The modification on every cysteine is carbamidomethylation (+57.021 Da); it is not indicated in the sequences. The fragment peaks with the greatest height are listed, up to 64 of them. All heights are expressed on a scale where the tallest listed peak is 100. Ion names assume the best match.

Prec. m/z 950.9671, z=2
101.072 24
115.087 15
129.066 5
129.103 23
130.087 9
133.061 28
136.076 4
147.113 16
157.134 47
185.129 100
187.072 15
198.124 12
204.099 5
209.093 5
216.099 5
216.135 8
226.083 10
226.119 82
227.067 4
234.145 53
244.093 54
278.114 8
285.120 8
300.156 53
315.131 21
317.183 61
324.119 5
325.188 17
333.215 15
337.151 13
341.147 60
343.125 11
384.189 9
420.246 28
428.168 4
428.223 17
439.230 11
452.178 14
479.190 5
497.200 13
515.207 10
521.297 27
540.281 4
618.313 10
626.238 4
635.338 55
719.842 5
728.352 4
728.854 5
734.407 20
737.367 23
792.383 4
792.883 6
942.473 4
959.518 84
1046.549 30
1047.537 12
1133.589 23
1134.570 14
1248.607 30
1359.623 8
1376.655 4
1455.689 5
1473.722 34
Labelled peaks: 147.113: y1+, 234.145: y2+, 333.215: y3+, 420.246: y4+, 521.297: y5+, 635.338: y6+, 734.407: y7+, 959.518: y9+, 1046.549: y10+, 1133.589: y11+, 1248.607: y12+, 1473.722: y14+, 737.367: y14++, 185.129: b2+, 300.156: b3+, 129.103: y1-H2O+, 130.087: y1-NH3+, 216.135: y2-H2O+, 618.313: y6-NH3+, 728.352: y14-H2O++, 728.854: y14-NH3++, 792.383: y15-H2O++, 792.883: y15-NH3++, 157.134: a2+, 187.072: internal-AD, 198.124: internal-QP-CO, 216.099: internal-NT, 226.119: internal-QP, 244.093: internal-DQ, 315.131: internal-ADQ, 325.188: internal-PQV, 341.147: internal-DQP, 439.230: internal-PQVN, 515.207: internal-PQDSS, 540.281: internal-PQVNT, 101.072: immonium Q
Proposed sequence: LADQPQDSSPQVNTSVSK
Est. probability: 0.99
Modifications: none
Share of listed intensity explained: 77%
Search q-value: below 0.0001
Source protein: 3-isopropylmalate dehydratase (leu-2, Q7RZ87)
Position in protein: 519-536
Protein's organism: Neurospora crassa
Neutral mass: 1899.920 Da
Residues the ladder does not order: L1-A2, P5-Q6, P10-Q11

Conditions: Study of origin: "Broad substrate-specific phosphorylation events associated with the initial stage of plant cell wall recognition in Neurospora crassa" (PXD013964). Taxon: Neurospora crassa. Sample conditions: strain: FGSC 2489; genotype: wild type; medium: Vogel's salts, pre-grown on 2% sucrose; treatment: D-xylose; dose: 2 mM; time: 2 minute. The protein sample was treated with trypsin for digestion. The measurements were made on Q Exactive.